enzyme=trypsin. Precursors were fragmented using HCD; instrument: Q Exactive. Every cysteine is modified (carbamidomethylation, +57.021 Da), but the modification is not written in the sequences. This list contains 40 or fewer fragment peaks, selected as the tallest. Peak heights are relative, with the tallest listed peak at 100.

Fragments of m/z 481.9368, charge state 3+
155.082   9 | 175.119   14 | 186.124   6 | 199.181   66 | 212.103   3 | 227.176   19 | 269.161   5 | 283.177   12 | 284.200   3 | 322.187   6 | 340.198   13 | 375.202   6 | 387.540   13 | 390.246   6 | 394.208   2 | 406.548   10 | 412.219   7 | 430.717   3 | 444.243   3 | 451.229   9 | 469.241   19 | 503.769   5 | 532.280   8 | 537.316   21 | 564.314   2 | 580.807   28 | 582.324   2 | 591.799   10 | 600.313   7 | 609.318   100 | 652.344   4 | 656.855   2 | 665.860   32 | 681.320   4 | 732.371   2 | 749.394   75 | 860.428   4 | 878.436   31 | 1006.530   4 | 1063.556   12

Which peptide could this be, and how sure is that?
1) ILGPGKEPDFSKR - 99%

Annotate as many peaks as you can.
| m/z | ion |
|---|---|
| 155.08 | GP internal |
| 175.12 | y(1) |
| 186.12 | GK internal |
| 199.18 | a(2) |
| 212.10 | GPG internal |
| 227.18 | b(2) |
| 269.16 | y(4)++ |
| 283.18 | PGK internal |
| 284.20 | b(3) |
| 340.20 | GPGK internal |
| 375.20 | y(6)++ |
| 387.54 | y(10)+++ |
| 390.25 | y(3) |
| 406.55 | y(11)+++ |
| 412.22 | PGKE internal |
| 430.72 | y(7)-H2O++ |
| 444.24 | y(12)+++ |
| 503.77 | y(8)++ |
| 532.28 | y(9)++ |
| 537.32 | y(4) |
| 580.81 | y(10)++ |
| 600.31 | y(11)-H2O++ |
| 609.32 | y(11)++ |
| 652.34 | y(5) |
| 656.86 | y(12)-H2O++ |
| 665.86 | y(12)++ |
| 732.37 | y(6)-NH3 |
| 749.39 | y(6) |
| 860.43 | y(7)-H2O |
| 878.44 | y(7) |
| 1006.53 | y(8) |
| 1063.56 | y(9) |